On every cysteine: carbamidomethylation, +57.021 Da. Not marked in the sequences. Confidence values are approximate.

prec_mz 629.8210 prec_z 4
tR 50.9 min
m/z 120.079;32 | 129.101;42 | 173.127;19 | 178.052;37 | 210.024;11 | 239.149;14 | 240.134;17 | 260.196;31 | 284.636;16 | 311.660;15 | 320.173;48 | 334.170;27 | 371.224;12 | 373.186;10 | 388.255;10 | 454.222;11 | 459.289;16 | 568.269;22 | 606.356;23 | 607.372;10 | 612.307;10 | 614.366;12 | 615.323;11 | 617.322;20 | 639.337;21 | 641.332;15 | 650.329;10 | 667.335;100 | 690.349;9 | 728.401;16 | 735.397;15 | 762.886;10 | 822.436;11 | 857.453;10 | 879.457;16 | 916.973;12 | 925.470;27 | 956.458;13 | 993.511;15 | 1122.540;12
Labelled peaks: y2 +KL 260.196 | y3 +Q 388.255 | y4 +A 459.289 | y5 +F 606.356 | y6 +E 735.397 | y7 +S 822.436 | y8 +G 879.457 | y9 +N 993.511 | y10 +E 1122.540 | y17++ 925.470 | y17+++ 617.322 | b4 454.222 | b6 +GG 568.269 | b6++ 284.636 | b7 +V 667.335 | b7++ 334.170 | b13++ 641.332 | y3-NH3 371.224 | y17-NH3++ 916.973 | a7 639.337 | internal PGGKQF 615.323 | immonium F 120.079
Ranking:
- KGMHGGVPGGKQFIENGSEFAQKL (prob. 99%)
Modifications: none | Molecular formula: C111H174N32O33S | Theoretical neutral mass: 2515.2642 Da | Backbone bonds with an ion: 13 of 23 | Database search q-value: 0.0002 | From protein: Extracellular glycoprotein lacritin (LACRT, Q9GZZ8) | Precursor neutral mass: 2515.255 Da

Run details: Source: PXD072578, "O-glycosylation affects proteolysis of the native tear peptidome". Sample source (organism): Homo sapiens. Endogenous (native) tear fluid peptides were profiled to characterise circulating O-glycopeptides and how O-glycan proximity affects proteolytic cleavage. Tear fluid from two individual donors and one pooled sample was analysed label-free without enzymatic digestion. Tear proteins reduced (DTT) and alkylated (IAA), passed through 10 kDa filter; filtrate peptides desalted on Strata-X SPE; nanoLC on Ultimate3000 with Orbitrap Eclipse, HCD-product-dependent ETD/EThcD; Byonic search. The sample: material: tear fluid; extract: endogenous peptides (10 kDa filtrate). Was there a digestion step? No, the peptides were measured without protease treatment. Spectra were acquired by HCD fragmentation; the instrument was Orbitrap Eclipse.